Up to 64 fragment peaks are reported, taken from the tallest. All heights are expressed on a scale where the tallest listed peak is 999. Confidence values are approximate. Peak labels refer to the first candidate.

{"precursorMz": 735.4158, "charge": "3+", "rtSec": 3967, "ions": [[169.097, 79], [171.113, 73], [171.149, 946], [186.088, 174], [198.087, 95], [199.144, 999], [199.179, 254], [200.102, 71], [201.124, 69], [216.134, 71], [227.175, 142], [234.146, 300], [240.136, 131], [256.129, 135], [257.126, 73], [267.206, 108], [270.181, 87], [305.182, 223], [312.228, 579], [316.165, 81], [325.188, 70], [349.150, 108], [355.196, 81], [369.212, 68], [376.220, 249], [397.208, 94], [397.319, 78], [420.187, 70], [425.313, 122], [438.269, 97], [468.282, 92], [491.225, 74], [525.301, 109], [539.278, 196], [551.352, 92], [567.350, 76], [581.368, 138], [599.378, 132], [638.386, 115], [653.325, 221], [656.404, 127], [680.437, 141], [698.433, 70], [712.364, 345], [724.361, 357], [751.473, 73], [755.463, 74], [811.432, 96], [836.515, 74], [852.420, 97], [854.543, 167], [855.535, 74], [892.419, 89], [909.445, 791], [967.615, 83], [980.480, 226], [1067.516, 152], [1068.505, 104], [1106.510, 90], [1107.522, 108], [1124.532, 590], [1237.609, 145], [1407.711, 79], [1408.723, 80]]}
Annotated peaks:
y2 +SK	234.15
y3 +A	305.18
y4 +A	376.22
y5 +Y	539.28
y6 +N	653.33
y7 +A	724.36
y8 +Q	852.42
y9 +G	909.45
y10 +A	980.48
y11 +S	1067.52
y12 +G	1124.53
y13 +L	1237.61
y15 +GL	1407.71
b2 +VV	199.14
b3 +L	312.23
b4 +I	425.31
b6 +SS	599.38
b7 +V	698.43
b9 +VG	854.54
b10 +L	967.62
y2-H2O	216.13
y9-NH3	892.42
y12-H2O	1106.51
y12-NH3	1107.52
b6-H2O	581.37
b7-H2O	680.44
b9-H2O	836.52
a2	171.15
a4	397.32
GL internal	171.11
GQ internal	186.09
LI-CO internal	199.18
QA internal	200.10
IS internal	201.12
LI internal	227.18
AGQ internal	257.13
VGL internal	270.18
ANY internal	349.15
ANYA internal	420.19
y15 iso1	1408.72
Putative peptide: VVLISSVVGLLGSAGQANYAASK [99%]
Calculated monoisotopic mass: 2203.2212 Da
Matched intensity: 78%
Bonds covered: 19 of 22
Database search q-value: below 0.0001
Precursor neutral mass: 2203.226 Da

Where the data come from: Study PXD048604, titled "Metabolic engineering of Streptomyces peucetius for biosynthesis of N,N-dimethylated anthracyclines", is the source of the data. Sample from Streptomyces peucetius subsp. caesius. The protease here was trypsin. Acquired on Q Exactive HF with HCD.